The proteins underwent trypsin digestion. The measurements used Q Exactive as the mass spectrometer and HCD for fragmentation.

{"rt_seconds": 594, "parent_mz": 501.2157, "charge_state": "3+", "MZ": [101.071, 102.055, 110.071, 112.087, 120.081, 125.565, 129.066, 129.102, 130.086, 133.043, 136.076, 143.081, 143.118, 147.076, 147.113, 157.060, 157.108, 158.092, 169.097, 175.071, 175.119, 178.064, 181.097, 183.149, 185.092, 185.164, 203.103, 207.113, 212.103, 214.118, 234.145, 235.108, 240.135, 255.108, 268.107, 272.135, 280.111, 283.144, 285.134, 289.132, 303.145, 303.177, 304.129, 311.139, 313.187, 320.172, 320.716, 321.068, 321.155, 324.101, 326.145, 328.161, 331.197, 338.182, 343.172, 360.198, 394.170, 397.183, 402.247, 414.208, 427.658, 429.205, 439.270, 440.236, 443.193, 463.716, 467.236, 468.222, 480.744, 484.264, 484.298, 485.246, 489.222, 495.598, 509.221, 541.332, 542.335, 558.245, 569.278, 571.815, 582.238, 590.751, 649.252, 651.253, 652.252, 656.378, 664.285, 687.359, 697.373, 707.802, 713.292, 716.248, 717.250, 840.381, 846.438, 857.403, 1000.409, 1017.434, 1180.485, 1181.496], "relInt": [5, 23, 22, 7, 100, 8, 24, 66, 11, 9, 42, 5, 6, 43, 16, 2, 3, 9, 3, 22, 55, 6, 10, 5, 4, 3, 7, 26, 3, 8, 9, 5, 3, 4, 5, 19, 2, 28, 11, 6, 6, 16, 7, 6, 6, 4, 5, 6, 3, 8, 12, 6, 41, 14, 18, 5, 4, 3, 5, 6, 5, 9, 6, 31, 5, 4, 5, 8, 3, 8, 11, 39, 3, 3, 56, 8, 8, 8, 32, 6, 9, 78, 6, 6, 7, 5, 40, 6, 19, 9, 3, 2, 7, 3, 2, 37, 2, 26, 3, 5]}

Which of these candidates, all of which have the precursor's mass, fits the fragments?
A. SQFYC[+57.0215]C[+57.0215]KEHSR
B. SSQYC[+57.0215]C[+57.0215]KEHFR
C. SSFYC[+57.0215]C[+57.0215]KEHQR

C, namely SSFYC[+57.0215]C[+57.0215]KEHQR. b and y ion matches: 2 for A, 4 for B and 13 for C.

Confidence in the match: 99%
Annotation:
  101.071 imm(Q)
  102.055 imm(E)
  110.071 imm(H)
  112.087 imm(R-NH3)
  120.081 imm(F)
  133.043 imm(C(cam))
  136.076 imm(Y)
  147.076 a2
  157.060 b2-H2O
  157.108 y1-H2O
  158.092 y1-NH3
  175.071 b2
  175.119 y1
  207.113 internal SF-CO
  235.108 internal SF
  283.144 internal FY-CO
  289.132 internal C[+57.0215]K
  303.177 y2
  304.129 b3-H2O
  311.139 internal FY
  321.068 internal C[+57.0215]C[+57.0215]
  324.101 internal YC[+57.0215]
  394.170 y8+++
  429.205 y6++
  440.236 y3
  443.193 y9+++
  509.221 y7++
  569.278 y4
  582.238 y8-NH3++
  590.751 y8++
  664.285 y9++
  697.373 y5
  707.802 y10++
  840.381 y6-NH3
  857.403 y6
  1000.409 y7-NH3
  1017.434 y7